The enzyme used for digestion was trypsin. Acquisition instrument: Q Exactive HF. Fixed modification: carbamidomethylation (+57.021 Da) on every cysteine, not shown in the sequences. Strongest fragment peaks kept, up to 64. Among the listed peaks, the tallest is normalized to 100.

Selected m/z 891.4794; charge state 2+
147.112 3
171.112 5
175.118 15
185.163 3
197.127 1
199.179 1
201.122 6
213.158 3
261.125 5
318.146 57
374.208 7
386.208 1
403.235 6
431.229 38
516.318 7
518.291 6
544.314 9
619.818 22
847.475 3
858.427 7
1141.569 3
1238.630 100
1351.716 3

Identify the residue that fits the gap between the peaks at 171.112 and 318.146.
For a gap of 147.034, the match is methionine (M) with oxidation, with residue mass 147.035.

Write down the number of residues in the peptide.
It contains 16 residues.

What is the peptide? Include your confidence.
  AVM(ox)ILPPSVPQDLTER: near certain, 99%

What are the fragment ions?
175.118 is y1; 518.291 is y4; 858.427 is y7; 1141.569 is y10; 1238.630 is y11; 619.818 is y11^2+; 1351.716 is y12; 171.112 is b2; 318.146 is b3; 431.229 is b4; 544.314 is b5; 403.235 is a4; 516.318 is a5; 197.127 is VP internal; 261.125 is M(ox)I internal; 374.208 is M(ox)IL internal

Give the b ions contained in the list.
b2, b3, b4 and b5.

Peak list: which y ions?
y1, y4, y7, y10, y11 and y12.

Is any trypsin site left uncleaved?
There are none.

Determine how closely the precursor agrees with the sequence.
Against the calculated m/z of 891.4769, the error is +2.8 ppm.